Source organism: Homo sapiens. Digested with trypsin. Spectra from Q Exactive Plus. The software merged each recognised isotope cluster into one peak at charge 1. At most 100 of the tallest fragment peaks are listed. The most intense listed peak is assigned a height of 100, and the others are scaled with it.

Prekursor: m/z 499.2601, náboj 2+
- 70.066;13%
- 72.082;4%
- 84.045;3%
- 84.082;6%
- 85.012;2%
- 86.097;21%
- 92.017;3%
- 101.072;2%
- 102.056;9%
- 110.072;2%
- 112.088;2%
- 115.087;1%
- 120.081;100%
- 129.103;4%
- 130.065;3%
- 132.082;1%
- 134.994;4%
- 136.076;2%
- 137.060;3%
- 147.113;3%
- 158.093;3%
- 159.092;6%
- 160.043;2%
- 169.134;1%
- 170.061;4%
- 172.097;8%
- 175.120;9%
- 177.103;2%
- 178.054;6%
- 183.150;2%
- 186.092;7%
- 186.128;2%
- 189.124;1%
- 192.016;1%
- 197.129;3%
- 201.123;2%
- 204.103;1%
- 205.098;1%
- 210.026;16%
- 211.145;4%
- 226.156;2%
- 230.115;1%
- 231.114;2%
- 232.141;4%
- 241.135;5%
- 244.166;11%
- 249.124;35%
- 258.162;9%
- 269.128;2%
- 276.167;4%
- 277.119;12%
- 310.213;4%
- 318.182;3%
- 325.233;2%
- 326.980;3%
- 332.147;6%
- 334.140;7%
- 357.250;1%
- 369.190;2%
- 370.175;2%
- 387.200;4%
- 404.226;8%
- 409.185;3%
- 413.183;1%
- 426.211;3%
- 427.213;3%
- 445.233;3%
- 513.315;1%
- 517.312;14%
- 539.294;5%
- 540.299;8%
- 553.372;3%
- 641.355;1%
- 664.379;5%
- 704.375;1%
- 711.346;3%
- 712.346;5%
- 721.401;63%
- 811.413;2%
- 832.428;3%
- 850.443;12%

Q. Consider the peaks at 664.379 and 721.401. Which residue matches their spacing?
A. The match is glycine (G): gap 57.022, residue mass 57.021.

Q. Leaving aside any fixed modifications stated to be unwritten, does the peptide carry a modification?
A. No modification to report.

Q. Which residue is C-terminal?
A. Arginine, i.e. R.

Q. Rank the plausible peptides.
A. FEGFIQTR (0.99)

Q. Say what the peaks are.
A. 84.045 immonium E-H2O, 86.097 immonium L/I, 101.072 immonium Q, 102.056 immonium E, 112.088 immonium R-NH3, 120.081 immonium F, 158.093 y1-NH3, 175.120 y1, 177.103 internal-GF-CO, 205.098 internal-GF, 230.115 internal-QT, 249.124 a2, 276.167 y2, 277.119 b2, 318.182 internal-GFI, 334.140 b3, 387.200 y3-NH3, 404.226 y3, 517.312 y4, 664.379 y5, 704.375 y6-NH3, 721.401 y6, 832.428 y7-H2O, 850.443 y7

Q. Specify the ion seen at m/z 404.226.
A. The peak at m/z 404.226 comes from y3, that is, the last 3 residues (QTR), charge 1+.

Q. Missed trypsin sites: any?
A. No, none.